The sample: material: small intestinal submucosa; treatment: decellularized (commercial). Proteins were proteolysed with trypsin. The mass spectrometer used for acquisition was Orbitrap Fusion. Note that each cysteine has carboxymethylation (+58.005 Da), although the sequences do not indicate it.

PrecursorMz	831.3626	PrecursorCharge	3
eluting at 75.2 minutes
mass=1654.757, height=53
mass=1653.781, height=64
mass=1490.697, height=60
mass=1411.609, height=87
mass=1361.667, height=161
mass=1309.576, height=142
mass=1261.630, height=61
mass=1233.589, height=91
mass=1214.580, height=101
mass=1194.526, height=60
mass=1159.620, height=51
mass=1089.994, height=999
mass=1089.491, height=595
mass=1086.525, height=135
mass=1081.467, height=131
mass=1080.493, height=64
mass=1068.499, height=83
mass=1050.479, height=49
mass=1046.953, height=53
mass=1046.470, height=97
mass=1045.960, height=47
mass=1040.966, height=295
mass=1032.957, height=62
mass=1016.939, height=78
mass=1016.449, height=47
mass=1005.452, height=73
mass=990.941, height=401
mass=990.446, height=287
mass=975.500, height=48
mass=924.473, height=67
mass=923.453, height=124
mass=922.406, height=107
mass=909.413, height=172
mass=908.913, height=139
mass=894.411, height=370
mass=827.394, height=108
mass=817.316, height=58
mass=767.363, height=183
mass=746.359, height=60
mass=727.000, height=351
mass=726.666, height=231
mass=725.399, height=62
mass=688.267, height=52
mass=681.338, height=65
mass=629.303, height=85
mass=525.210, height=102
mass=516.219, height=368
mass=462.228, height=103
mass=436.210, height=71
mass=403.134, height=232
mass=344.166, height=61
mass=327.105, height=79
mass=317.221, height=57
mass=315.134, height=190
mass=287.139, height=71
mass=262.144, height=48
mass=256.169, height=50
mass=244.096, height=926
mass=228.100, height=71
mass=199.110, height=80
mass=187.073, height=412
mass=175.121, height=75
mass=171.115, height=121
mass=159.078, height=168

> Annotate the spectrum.
- 262.144: y2
- 436.210: y4
- 767.363: y7
- 923.453: y8
- 462.228: y8²⁺
- 1086.525: y9
- 1214.580: y10
- 1361.667: y11
- 681.338: y11²⁺
- 1490.697: y12
- 1653.781: y13
- 827.394: y13²⁺
- 908.913: y14²⁺
- 990.446: y15²⁺
- 1040.966: y16²⁺
- 1089.491: y17²⁺
- 187.073: b2
- 244.096: b3
- 315.134: b4
- 1080.493: y17-H2O²⁺
- 159.078: a2
- 287.139: a4
- 171.115: internal PT-CO
- 199.110: internal PT
- 327.105: internal YM[Dioxidation]
- 525.210: internal PTYM[Dioxidation]
- 817.316: internal PTYM[Dioxidation]YE
- 909.413: y14²⁺+i
- 990.941: y15²⁺+i
- 1089.994: y17²⁺+i

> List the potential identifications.
DAGAPTYM[Dioxidation]YEFQYRPSFSSDK
Match confidence: 0.90

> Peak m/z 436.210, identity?
The ion observed at m/z 436.210 is y4. It represents the last 4 residues (SSDK), charge 1+.

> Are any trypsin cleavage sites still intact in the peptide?
The peptide contains none.